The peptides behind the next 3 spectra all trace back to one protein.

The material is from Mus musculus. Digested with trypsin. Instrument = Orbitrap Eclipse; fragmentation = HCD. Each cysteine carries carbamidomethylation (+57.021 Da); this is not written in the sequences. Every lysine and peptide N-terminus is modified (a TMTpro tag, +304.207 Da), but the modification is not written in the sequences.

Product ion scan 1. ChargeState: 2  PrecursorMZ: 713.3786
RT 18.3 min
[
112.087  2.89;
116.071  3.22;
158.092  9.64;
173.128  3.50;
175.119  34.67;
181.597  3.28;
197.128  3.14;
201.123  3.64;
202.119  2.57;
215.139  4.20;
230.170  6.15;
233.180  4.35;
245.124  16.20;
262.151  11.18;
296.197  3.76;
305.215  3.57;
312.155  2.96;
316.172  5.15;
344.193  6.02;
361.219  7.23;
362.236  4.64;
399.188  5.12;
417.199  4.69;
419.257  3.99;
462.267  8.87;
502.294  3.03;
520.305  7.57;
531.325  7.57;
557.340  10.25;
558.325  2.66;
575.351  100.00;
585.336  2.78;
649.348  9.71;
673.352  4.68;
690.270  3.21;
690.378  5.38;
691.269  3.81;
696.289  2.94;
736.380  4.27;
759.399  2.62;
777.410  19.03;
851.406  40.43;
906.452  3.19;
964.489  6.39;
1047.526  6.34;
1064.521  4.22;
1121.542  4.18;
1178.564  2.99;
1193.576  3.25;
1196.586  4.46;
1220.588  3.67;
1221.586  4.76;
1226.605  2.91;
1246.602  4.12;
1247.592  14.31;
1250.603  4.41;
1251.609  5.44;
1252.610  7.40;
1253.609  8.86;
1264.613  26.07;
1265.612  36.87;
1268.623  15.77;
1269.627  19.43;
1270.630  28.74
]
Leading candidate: GGTESDLTVSR (prob. 99%)
Identified fragments:
[
112.087  2.89 Imm-R-NH3;
116.071  3.22 ?;
158.092  9.64 y1-NH3;
173.128  3.50 internal-TV-CO;
175.119  34.67 y1;
181.597  3.28 ?;
197.128  3.14 internal-LT-H2O;
201.123  3.64 internal-TV;
202.119  2.57 ?;
215.139  4.20 internal-LT;
230.170  6.15 ?;
233.180  4.35 ?;
245.124  16.20 y2-NH3;
262.151  11.18 y2;
296.197  3.76 ?;
305.215  3.57 whole tag;
312.155  2.96 ?;
316.172  5.15 ?;
344.193  6.02 y3-NH3;
361.219  7.23 y3;
362.236  4.64 b1;
399.188  5.12 ?;
417.199  4.69 internal-SDLT;
419.257  3.99 b2;
462.267  8.87 y4;
502.294  3.03 b3-H2O;
520.305  7.57 b3;
531.325  7.57 ?;
557.340  10.25 y5-H2O;
558.325  2.66 y5-NH3;
575.351  100.00 y5;
585.336  2.78 ?;
649.348  9.71 b4;
673.352  4.68 y6-NH3;
690.270  3.21 ?;
690.378  5.38 y6;
691.269  3.81 ?;
696.289  2.94 ?;
736.380  4.27 b5;
759.399  2.62 y7-H2O;
777.410  19.03 y7;
851.406  40.43 b6;
906.452  3.19 y8;
964.489  6.39 b7;
1047.526  6.34 b8-H2O;
1064.521  4.22 y10;
1121.542  4.18 ?;
1178.564  2.99 ?;
1193.576  3.25 ?;
1196.586  4.46 ?;
1220.588  3.67 ?;
1221.586  4.76 ?;
1226.605  2.91 ?;
1246.602  4.12 ?;
1247.592  14.31 ?;
1250.603  4.41 ?;
1251.609  5.44 ?;
1252.610  7.40 ?;
1253.609  8.86 ?;
1264.613  26.07 ?;
1265.612  36.87 ?;
1268.623  15.77 ?;
1269.627  19.43 ?;
1270.630  28.74 ?
]

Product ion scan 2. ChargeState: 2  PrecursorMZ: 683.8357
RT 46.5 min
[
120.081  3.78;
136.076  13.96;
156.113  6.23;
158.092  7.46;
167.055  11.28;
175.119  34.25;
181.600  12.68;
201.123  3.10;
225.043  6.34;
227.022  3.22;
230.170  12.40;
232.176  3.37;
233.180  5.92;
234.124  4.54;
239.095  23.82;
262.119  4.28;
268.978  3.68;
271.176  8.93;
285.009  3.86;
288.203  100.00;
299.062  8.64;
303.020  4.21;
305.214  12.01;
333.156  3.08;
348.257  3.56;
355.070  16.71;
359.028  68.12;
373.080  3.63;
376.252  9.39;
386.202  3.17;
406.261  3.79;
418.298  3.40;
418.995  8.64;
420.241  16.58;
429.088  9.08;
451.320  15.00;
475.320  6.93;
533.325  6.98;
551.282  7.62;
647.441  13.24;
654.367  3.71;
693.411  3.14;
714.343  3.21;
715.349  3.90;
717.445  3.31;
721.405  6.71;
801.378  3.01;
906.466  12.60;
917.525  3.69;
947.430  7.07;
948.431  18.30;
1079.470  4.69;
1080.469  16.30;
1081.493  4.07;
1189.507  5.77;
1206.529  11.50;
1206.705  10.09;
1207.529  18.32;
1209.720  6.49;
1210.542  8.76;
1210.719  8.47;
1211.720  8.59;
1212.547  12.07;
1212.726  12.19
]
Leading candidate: DMYSYDIR (prob. 99%)
Identified fragments:
[
120.081  3.78 ?;
136.076  13.96 Imm-Y;
156.113  6.23 ?;
158.092  7.46 y1-NH3;
167.055  11.28 ?;
175.119  34.25 y1;
181.600  12.68 ?;
201.123  3.10 ?;
225.043  6.34 ?;
227.022  3.22 ?;
230.170  12.40 ?;
232.176  3.37 ?;
233.180  5.92 ?;
234.124  4.54 ?;
239.095  23.82 ?;
262.119  4.28 ?;
268.978  3.68 ?;
271.176  8.93 y2-NH3;
285.009  3.86 ?;
288.203  100.00 y2;
299.062  8.64 ?;
303.020  4.21 ?;
305.214  12.01 whole tag;
333.156  3.08 ?;
348.257  3.56 ?;
355.070  16.71 ?;
359.028  68.12 ?;
373.080  3.63 ?;
376.252  9.39 ?;
386.202  3.17 y3-NH3;
406.261  3.79 ?;
418.298  3.40 ?;
418.995  8.64 ?;
420.241  16.58 b1;
429.088  9.08 ?;
451.320  15.00 ?;
475.320  6.93 ?;
533.325  6.98 ?;
551.282  7.62 b2;
647.441  13.24 ?;
654.367  3.71 ?;
693.411  3.14 ?;
714.343  3.21 b3;
715.349  3.90 ?;
717.445  3.31 ?;
721.405  6.71 ?;
801.378  3.01 b4;
906.466  12.60 ?;
917.525  3.69 ?;
947.430  7.07 y7;
948.431  18.30 ?;
1079.470  4.69 b6;
1080.469  16.30 ?;
1081.493  4.07 ?;
1189.507  5.77 ?;
1206.529  11.50 ?;
1206.705  10.09 ?;
1207.529  18.32 ?;
1209.720  6.49 ?;
1210.542  8.76 ?;
1210.719  8.47 ?;
1211.720  8.59 ?;
1212.547  12.07 ?;
1212.726  12.19 ?
]

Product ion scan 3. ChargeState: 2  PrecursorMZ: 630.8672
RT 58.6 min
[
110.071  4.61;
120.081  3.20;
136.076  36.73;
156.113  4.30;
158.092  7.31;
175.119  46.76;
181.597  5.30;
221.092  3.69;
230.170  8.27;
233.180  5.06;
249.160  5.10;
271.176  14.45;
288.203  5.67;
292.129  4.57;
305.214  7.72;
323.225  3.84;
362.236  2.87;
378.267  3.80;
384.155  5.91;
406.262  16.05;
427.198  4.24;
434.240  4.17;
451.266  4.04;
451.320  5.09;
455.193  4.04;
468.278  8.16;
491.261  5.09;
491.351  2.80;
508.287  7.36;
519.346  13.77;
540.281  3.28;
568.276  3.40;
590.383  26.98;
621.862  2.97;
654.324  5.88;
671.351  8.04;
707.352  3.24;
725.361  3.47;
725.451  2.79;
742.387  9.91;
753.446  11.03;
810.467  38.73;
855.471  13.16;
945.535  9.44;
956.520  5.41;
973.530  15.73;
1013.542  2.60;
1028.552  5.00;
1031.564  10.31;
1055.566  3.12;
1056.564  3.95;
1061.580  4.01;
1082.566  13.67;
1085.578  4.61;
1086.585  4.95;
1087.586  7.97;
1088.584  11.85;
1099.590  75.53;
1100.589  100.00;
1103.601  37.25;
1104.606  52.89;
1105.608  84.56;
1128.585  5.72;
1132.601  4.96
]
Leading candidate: TIAYGYIR (prob. 99%)
Identified fragments:
[
110.071  4.61 ?;
120.081  3.20 ?;
136.076  36.73 Imm-Y;
156.113  4.30 ?;
158.092  7.31 y1-NH3;
175.119  46.76 y1;
181.597  5.30 ?;
221.092  3.69 ?;
230.170  8.27 ?;
233.180  5.06 ?;
249.160  5.10 ?;
271.176  14.45 y2-NH3;
288.203  5.67 y2;
292.129  4.57 internal-AYG;
305.214  7.72 whole tag;
323.225  3.84 ?;
362.236  2.87 ?;
378.267  3.80 a1;
384.155  5.91 internal-YGY;
406.262  16.05 b1;
427.198  4.24 ?;
434.240  4.17 y3-NH3;
451.266  4.04 y3;
451.320  5.09 ?;
455.193  4.04 internal-AYGY;
468.278  8.16 ?;
491.261  5.09 y4-NH3;
491.351  2.80 a2;
508.287  7.36 y4;
519.346  13.77 b2;
540.281  3.28 ?;
568.276  3.40 ?;
590.383  26.98 b3;
621.862  2.97 precursor-H2O^2;
654.324  5.88 y5-NH3;
671.351  8.04 y5;
707.352  3.24 ?;
725.361  3.47 y6-NH3;
725.451  2.79 a4;
742.387  9.91 y6;
753.446  11.03 b4;
810.467  38.73 b5;
855.471  13.16 y7;
945.535  9.44 a6;
956.520  5.41 ?;
973.530  15.73 b6;
1013.542  2.60 ?;
1028.552  5.00 ?;
1031.564  10.31 ?;
1055.566  3.12 ?;
1056.564  3.95 ?;
1061.580  4.01 ?;
1082.566  13.67 ?;
1085.578  4.61 ?;
1086.585  4.95 ?;
1087.586  7.97 ?;
1088.584  11.85 ?;
1099.590  75.53 ?;
1100.589  100.00 ?;
1103.601  37.25 ?;
1104.606  52.89 ?;
1105.608  84.56 ?;
1128.585  5.72 ?;
1132.601  4.96 ?
]

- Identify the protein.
  Sarcosine dehydrogenase, mitochondrial (Sardh, Q99LB7).

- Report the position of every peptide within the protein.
  DMYSYDIR (437-444), GGTESDLTVSR (616-626), TIAYGYIR (865-872).

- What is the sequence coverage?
  27 of 919 residues, which is 3%.